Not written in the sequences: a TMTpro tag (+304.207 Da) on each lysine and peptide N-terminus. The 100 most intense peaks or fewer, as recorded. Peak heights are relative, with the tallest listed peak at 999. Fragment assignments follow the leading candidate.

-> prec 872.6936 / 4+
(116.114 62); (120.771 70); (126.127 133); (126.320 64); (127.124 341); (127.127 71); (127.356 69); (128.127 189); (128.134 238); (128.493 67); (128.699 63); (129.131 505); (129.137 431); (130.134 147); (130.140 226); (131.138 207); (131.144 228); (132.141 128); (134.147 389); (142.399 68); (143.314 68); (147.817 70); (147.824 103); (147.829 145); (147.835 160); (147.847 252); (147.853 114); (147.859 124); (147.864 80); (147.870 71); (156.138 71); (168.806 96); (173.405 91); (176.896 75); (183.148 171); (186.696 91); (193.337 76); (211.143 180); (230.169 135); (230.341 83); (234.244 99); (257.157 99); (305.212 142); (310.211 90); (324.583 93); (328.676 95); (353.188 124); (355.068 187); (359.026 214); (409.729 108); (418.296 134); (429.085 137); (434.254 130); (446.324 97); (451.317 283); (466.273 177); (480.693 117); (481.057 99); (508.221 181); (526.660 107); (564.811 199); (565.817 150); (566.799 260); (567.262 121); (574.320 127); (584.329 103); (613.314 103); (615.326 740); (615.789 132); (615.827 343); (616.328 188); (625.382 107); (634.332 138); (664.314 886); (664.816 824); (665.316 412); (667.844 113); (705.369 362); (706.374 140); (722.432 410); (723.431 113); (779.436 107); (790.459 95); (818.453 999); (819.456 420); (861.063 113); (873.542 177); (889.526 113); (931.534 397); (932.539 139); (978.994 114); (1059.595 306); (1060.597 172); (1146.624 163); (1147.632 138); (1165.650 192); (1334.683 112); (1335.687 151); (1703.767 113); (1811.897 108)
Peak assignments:
* 451.317 = y1
* 625.382 = y3
* 722.432 = y4
* 567.262 = y7 2+
* 615.789 = y8 2+
* 664.314 = y9 2+
* 434.254 = b1
* 634.332 = b3
* 705.369 = b4
* 818.453 = b5
* 931.534 = b6
* 1059.595 = b7
* 1146.624 = b8
* 1334.683 = b10
* 566.799 = y8-H3PO4 2+
* 615.326 = y9-H3PO4 2+
* 790.459 = a5
* 183.148 = int. PI-CO
* 211.143 = int. PI
* 310.211 = int. PIV
* 305.212 = intact tag
* 126.127 = reporter ion
* 127.124 = reporter ion
* 127.127 = reporter ion
* 128.127 = reporter ion
* 128.134 = reporter ion
* 129.131 = reporter ion
* 129.137 = reporter ion
* 130.134 = reporter ion
* 130.140 = reporter ion
* 131.138 = reporter ion
* 131.144 = reporter ion
* 132.141 = reporter ion
* 134.147 = reporter ion
* 615.827 = y9-H3PO4 2+ iso1
* 616.328 = y9-H3PO4 2+ iso2
* 664.816 = y9 2+ iso1
* 665.316 = y9 2+ iso2
* 706.374 = b4 iso1
* 723.431 = y4 iso1
* 819.456 = b5 iso1
* 932.539 = b6 iso1
* 1060.597 = b7 iso1
* 1147.632 = b8 iso1
* 1335.687 = b10 iso1
Best hit: EAEALLQSMGLTTDSPIVPPPM(+15.99)S(+79.97)PSSK
Reliability: very high
Modified residues: oxidation on M22 and phosphorylation on S23
Elemental formula: C136[13C]14H250N31[15N]4O52PS2
Error: -2.0 ppm
Bond coverage: 14 of 26
Residues whose order the peaks leave open: A2-E3, M9-G10, L11-V18, P21-S23

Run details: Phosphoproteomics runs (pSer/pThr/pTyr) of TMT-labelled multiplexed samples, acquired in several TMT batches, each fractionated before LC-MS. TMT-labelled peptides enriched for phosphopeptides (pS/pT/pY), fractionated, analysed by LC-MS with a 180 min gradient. The sample: fraction: 5. Protease for the digest: trypsin. Fragmentation method: HCD.